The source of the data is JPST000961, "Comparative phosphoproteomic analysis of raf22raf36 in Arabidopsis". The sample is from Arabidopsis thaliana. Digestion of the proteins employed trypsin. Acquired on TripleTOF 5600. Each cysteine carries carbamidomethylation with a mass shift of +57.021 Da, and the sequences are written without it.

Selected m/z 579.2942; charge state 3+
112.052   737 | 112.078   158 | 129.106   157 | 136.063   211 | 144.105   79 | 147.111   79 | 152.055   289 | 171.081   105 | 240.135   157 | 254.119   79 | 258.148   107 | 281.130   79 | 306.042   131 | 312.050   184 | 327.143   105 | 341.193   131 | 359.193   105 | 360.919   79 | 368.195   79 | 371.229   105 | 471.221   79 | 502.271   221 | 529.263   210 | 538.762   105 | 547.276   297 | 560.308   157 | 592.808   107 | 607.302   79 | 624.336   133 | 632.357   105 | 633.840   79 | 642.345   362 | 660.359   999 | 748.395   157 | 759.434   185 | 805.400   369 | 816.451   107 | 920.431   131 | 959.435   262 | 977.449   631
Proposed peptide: KETSTIVGDGSTQDAVK
How sure: high, 99%
Modifications: none; Molecular formula: C71H122N20O30; Error: -1.6 ppm; Explained intensity: 57%; Backbone bonds with an ion: 10 of 16; From protein: Chaperonin 60 subunit beta 1, chloroplastic (CPN60B1, P21240); Location: 381-397; Neutral mass: 1734.861 Da
Fragment assignments: 147.11 -> y(1) | 560.31 -> y(5) | 748.40 -> y(7) | 805.40 -> y(8) | 920.43 -> y(9) | 977.45 -> y(10) | 538.76 -> y(11)++ | 258.15 -> b(2) | 359.19 -> b(3) | 547.28 -> b(5) | 660.36 -> b(6) | 759.43 -> b(7) | 816.45 -> b(8) | 959.44 -> y(10)-H2O | 240.14 -> b(2)-H2O | 529.26 -> b(5)-H2O | 642.35 -> b(6)-H2O | 371.23 -> internal-TIVG